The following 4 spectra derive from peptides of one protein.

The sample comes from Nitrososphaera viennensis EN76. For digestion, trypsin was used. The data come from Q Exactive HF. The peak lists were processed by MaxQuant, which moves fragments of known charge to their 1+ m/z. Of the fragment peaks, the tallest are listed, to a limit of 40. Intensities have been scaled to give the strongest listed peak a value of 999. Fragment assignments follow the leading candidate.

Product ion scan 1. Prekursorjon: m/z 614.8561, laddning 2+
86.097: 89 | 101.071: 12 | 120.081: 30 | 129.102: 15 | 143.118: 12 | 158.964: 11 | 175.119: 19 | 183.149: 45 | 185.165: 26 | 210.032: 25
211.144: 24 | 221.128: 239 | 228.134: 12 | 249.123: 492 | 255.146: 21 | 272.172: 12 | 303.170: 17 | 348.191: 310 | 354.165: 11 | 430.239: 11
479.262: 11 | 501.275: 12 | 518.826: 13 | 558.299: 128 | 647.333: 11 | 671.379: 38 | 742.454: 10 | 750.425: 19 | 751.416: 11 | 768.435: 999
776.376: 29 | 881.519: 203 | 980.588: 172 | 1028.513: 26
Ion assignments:
175.119	y1
272.172	y2
430.239	y4
501.275	y5
558.299	y6
671.379	y7
768.435	y8
881.519	y9
980.588	y10
249.123	b2
348.191	b3
255.146	y2-NH3
750.425	y8-H2O
751.416	y8-NH3
221.128	a2
183.149	LP-CO internal
211.144	LP internal
86.097	Imm-L/I
120.081	Imm-F
Proposed peptide: TFVLPIGASAPR
Confidence: very strong, 99%
Next best: none

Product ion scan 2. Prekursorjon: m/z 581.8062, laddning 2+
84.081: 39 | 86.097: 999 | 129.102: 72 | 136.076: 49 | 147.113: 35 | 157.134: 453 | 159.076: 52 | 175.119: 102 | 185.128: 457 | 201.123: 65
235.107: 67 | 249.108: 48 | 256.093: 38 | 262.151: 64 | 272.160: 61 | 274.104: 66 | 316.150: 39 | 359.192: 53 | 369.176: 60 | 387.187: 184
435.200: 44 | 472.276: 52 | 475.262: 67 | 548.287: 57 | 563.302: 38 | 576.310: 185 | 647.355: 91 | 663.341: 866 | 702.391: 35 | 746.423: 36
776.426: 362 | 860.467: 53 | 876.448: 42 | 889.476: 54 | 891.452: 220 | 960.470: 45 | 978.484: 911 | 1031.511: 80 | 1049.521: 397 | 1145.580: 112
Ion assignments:
175.119	y1
262.151	y2
475.262	y4
576.310	y5
663.341	y6
776.426	y7
891.452	y8
978.484	y9
1049.521	y10
185.128	b2
272.160	b3
387.187	b4
960.470	y9-H2O
1031.511	y10-H2O
369.176	b4-H2O
157.134	a2
359.192	a4
159.076	AS internal
201.123	IS internal
256.093	ASD-H2O internal
274.104	ASD internal
316.150	SDI internal
86.097	Imm-L/I
Proposed peptide: IASDISTNVSR
Confidence: very strong, 99%
Next best: none

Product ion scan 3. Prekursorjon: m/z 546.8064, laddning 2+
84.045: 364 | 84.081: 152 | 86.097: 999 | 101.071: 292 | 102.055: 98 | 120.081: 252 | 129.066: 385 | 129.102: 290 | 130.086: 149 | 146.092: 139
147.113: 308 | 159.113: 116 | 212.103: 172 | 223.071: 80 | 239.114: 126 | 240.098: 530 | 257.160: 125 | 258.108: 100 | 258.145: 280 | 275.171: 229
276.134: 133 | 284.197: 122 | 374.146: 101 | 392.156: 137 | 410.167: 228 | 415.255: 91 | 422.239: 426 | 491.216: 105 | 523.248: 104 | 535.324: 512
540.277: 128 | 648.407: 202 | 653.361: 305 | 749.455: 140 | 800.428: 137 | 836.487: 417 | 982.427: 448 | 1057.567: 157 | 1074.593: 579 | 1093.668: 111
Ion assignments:
147.113	y1
275.171	y2
422.239	y3
535.324	y4
648.407	y5
749.455	y6
836.487	y7
129.102	y1-H2O
130.086	y1-NH3
257.160	y2-H2O
258.145	y2-NH3
239.114	b2-H2O
240.098	b2-NH3
540.277	b5-H2O
653.361	b6-H2O
800.428	b7-H2O
101.071	a1
276.134	FQ internal
415.255	STIL internal
84.045	Imm-Q-NH3
84.081	Imm-K-NH3
86.097	Imm-L/I
120.081	Imm-F
Proposed peptide: QQSTILFQK
Confidence: very strong, 99%
Next best: none

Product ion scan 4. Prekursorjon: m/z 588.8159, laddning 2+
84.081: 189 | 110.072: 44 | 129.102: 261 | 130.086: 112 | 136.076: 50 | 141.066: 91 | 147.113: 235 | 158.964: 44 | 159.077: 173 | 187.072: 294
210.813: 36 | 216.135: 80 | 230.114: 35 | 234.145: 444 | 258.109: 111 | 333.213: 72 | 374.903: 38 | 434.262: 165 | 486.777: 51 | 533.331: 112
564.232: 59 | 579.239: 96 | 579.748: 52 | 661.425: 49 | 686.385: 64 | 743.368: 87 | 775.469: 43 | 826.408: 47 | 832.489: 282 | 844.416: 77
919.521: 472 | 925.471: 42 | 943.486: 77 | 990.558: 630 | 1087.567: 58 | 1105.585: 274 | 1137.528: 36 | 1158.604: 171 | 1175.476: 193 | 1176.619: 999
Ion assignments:
147.113	y1
234.145	y2
333.213	y3
434.262	y4
533.331	y5
661.425	y6
775.469	y7
832.489	y8
919.521	y9
990.558	y10
1105.585	y11
187.072	b2
258.109	b3
743.368	b8
844.416	b9
943.486	b10
129.102	y1-H2O
130.086	y1-NH3
216.135	y2-H2O
486.777	y10-H2O^2
1087.567	y11-H2O
826.408	b9-H2O
925.471	b10-H2O
159.077	a2
230.114	a3
1176.619	precursor
84.081	Imm-K-NH3
Proposed peptide: ADASGNKVTVSK
Confidence: very strong, 99%
Next best: none

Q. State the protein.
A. Uncharacterized protein (NVIE_016740, A0A060HS03).

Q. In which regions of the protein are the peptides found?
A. QQSTILFQK (182-190), IASDISTNVSR (813-823), ADASGNKVTVSK (946-957), TFVLPIGASAPR (1077-1088).

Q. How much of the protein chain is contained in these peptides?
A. 44 of 1202 residues, which is 4%.